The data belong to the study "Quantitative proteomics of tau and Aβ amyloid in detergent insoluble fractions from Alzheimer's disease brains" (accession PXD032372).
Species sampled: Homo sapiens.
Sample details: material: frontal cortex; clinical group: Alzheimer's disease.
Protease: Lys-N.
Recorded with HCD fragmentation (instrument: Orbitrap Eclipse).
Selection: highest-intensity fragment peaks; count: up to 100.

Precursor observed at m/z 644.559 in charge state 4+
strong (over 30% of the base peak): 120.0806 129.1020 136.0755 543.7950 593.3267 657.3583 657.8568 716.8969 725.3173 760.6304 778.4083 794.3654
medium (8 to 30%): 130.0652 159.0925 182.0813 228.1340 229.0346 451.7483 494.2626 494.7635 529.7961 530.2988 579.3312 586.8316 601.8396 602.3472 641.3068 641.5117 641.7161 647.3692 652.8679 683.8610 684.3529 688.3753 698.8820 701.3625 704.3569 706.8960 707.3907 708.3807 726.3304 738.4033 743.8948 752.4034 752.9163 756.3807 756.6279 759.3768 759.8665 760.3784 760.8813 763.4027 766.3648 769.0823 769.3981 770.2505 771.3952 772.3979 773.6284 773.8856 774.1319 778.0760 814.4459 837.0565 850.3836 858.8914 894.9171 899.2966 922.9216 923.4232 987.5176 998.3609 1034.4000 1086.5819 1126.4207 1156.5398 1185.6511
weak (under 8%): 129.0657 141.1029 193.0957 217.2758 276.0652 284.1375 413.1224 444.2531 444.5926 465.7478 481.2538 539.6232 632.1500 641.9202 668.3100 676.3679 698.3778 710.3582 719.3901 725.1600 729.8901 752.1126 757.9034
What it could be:
1) KARQYPWGVVQVENENHC[+57.0215]DFV - highly likely, 90%
Monoisotopic mass: 2574.2074 Da | Backbone bonds with an ion: 8 of 20 | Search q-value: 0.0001 | Observed mass: 2574.207 Da
Peak assignments:
120.0806 → Imm-F
136.0755 → Imm-Y
543.7950 → b9++
593.3267 → b10++
657.8568 → b11++ isotope
657.3583 → b11++
1086.5819 → b9
494.7635 → b8++ isotope
494.2626 → b8++
159.0925 → Imm-W
1034.4000 → y8
647.3692 → b5
698.8820 → b12-NH3++ isotope
987.5176 → b8
706.8960 → b12++
1185.6511 → b10
698.3778 → b12-NH3++
413.1224 → HC[+57.0215]D internal
465.7478 → b7++